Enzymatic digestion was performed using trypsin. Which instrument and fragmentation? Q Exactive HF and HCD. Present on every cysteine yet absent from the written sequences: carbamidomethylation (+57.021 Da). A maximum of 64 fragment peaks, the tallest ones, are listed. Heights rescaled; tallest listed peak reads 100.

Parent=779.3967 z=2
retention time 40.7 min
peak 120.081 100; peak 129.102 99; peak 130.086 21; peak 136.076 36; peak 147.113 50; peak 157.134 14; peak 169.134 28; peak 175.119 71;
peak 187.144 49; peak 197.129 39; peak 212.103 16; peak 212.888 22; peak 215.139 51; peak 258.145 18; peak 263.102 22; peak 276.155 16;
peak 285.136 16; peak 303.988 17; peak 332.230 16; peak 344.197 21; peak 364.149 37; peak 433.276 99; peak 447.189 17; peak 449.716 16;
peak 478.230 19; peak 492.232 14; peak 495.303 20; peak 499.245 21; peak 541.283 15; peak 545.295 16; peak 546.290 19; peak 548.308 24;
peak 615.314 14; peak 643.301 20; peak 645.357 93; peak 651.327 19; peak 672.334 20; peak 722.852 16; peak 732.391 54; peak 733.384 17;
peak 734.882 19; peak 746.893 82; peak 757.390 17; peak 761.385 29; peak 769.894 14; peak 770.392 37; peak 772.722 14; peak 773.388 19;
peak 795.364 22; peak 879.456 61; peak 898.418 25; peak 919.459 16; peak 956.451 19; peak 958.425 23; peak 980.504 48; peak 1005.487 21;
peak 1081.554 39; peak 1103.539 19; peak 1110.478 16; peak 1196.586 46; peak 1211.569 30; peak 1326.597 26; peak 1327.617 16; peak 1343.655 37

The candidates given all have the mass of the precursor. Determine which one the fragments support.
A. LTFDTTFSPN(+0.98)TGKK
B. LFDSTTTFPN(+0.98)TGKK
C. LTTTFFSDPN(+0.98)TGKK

A

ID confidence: 99%
Fragment annotation:
mz,ion
120.08,imm(F)
129.10,y1-H2O
130.09,y1-NH3
147.11,y1
187.14,a2
197.13,b2-H2O
215.14,b2
263.10,int. FD
332.23,y3
344.20,b3-H2O
364.15,int. TFD
433.28,y4
447.19,int. FSPN(+0.98)
541.28,y10++
548.31,y5
645.36,y6
672.33,y12++
722.85,y13++
732.39,y7
770.39,parent-H2O++
879.46,y8
980.50,y9
1081.55,y10
1196.59,y11
1343.66,y12